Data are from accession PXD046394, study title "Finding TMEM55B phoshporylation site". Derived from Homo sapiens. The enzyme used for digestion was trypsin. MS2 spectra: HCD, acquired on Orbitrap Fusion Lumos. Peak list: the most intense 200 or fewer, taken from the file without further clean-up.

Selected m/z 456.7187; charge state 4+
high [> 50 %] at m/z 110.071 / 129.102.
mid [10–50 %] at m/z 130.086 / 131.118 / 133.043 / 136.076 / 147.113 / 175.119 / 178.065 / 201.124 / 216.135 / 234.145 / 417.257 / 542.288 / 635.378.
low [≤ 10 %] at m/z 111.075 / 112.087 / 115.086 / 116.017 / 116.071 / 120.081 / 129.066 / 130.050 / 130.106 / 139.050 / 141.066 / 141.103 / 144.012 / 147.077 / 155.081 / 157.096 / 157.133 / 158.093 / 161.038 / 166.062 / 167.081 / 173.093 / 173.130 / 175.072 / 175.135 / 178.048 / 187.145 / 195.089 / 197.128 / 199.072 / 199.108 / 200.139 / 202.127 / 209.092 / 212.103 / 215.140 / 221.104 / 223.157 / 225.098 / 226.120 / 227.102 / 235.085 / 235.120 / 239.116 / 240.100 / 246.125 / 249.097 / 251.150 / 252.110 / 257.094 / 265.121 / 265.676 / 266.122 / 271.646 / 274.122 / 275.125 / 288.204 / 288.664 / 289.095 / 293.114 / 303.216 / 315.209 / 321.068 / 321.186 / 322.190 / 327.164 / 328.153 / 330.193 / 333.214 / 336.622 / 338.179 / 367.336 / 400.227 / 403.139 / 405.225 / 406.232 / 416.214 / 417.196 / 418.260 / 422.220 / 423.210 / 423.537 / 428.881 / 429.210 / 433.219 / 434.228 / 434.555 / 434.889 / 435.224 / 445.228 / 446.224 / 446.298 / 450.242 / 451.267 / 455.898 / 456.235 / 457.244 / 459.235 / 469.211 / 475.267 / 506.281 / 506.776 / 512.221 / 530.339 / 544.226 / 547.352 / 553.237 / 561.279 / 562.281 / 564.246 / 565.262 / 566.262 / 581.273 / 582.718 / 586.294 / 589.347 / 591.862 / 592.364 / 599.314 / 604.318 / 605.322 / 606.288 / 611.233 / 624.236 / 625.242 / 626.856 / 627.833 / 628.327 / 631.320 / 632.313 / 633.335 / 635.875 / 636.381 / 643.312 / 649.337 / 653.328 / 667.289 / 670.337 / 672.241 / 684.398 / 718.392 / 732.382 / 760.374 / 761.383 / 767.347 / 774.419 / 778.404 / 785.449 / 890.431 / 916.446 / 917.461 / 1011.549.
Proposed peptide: LC[+57.0215]C[+57.0215]QNHPETHTLVSK
Reliability: firm
Formula: C75H122N24O25S2; Calculated monoisotopic mass: 1822.8454 Da; Mass error: +0.1 ppm; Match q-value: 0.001; Organism: Homo sapiens; Stretches of unproven order: L1-C2, C3-H6, P7-E8
What each peak is:
Imm-H 110.07
Imm-H iso1 111.08
y1-H2O 129.10
y1-NH3 130.09
y1-H2O iso1 130.11
Imm-C(cam) 133.04
y1 147.11
y4-NH3²⁺ 215.14
y2-H2O 216.14
y2 234.15
a2 246.13
b2 274.12
internal PET 328.15
y3 333.21
internal C[+57.0215]QN 403.14
y4 446.30
internal HTLV 451.27
y9²⁺ 506.28
y5 547.35
y6 684.40
y7 785.45
y9 1011.55